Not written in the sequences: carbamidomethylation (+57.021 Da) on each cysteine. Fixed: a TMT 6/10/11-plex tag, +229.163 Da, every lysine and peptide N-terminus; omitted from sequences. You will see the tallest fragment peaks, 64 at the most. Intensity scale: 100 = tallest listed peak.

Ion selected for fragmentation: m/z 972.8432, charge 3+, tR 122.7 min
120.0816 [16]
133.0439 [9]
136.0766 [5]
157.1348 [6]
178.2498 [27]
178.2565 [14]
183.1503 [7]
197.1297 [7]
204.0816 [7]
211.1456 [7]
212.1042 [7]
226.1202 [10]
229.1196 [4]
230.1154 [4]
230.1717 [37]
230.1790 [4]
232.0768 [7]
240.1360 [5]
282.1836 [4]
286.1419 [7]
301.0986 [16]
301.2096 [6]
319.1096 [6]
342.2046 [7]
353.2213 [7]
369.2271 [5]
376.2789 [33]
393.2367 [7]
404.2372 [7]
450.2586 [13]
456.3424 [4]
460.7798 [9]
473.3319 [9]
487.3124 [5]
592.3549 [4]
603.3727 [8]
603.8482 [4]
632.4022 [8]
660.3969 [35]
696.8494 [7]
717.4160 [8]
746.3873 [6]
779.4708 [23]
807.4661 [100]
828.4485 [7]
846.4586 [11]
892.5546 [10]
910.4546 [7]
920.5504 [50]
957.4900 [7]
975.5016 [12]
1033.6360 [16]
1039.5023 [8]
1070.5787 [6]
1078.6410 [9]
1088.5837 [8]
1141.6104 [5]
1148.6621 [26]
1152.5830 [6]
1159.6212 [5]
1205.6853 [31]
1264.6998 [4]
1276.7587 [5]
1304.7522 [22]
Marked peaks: 120.0816 F immonium; 133.0439 C(cam) immonium; 136.0766 Y immonium; 183.1503 internal-PL-CO; 204.0816 internal-CA-CO; 211.1456 internal-PL; 212.1042 internal-ASA-H2O; 229.1196 internal-LD; 230.1154 internal-ASA; 230.1717 cleaved tag; 232.0768 internal-CA; 286.1419 internal-LDG; 301.0986 internal-CAS-H2O; 319.1096 internal-CAS; 342.2046 internal-ILD; 376.2789 y1; 393.2367 b1; 450.2586 b2; 487.3124 y2-NH3; 632.4022 a4; 660.3969 b4; 779.4708 a5; 807.4661 b5; 892.5546 a6; 910.4546 y5; 920.5504 b6; 1033.6360 b7; 1039.5023 y6; 1148.6621 b8; 1152.5830 y7; 1205.6853 b9; 1276.7587 a10; 1304.7522 b10
Call: YGPLFILDGVCASAAIEENM[Dioxidation]QK, 90%
Molecular formula: C123[13C]8H208N28[15N]2O40S2
Calculated monoisotopic mass: 2915.4815 Da
Mass error: +9.0 ppm
Species: Desulfitobacterium hafniense
Residues whose order the peaks leave open: P3-L4, C11-A15, E18-Q21

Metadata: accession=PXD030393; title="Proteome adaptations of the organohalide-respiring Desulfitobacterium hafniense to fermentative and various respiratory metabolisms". The sample derives from Desulfitobacterium hafniense DCB-2. Recorded for this sample: strain: DCB-2; material: cells; extract: OFF-Gel peptide fraction; fraction: 01. The proteins had been digested by trypsin. Fragment spectra were generated by HCD and measured on Orbitrap Fusion Lumos.